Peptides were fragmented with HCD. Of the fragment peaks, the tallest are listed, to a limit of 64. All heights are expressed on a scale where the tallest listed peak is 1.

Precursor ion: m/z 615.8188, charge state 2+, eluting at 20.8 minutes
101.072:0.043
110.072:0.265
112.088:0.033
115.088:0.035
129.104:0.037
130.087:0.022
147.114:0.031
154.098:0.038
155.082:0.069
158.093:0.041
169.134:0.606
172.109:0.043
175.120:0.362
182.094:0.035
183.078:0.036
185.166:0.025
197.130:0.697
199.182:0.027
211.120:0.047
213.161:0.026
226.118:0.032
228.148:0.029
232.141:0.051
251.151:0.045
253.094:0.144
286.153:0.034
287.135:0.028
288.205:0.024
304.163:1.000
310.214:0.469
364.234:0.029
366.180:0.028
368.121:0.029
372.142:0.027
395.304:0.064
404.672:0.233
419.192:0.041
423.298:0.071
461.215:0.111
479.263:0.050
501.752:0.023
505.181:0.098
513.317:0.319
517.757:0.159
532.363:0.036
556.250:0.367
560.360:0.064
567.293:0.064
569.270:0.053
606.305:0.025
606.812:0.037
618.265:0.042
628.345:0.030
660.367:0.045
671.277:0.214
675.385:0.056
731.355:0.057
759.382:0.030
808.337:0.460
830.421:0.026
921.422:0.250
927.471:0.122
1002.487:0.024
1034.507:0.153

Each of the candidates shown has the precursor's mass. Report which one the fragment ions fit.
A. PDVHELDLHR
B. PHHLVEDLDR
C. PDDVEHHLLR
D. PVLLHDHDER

Best fit: D
The b and y ions that match come to 2 for A, 2 for B, 3 for C and 18 for D.

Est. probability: 99%
Fragment annotation:
175.120,y1
304.163,y2
419.192,y3
556.250,y4
671.277,y5
808.337,y6
404.672,y6^2
921.422,y7
461.215,y7^2
1034.507,y8
517.757,y8^2
567.293,y9^2
197.130,b2
310.214,b3
423.298,b4
560.360,b5
675.385,b6
927.471,b8
158.093,y1-NH3
286.153,y2-H2O
287.135,y2-NH3
169.134,a2
395.304,a4
532.363,a5
606.812,precursor-H2O^2
185.166,internal VL-CO
213.161,internal VL
251.151,internal LH
253.094,internal HD
364.234,internal LLH
366.180,internal LHD
368.121,internal DHD
479.263,internal LLHD
505.181,internal HDHD
110.072,imm H
112.088,imm R-NH3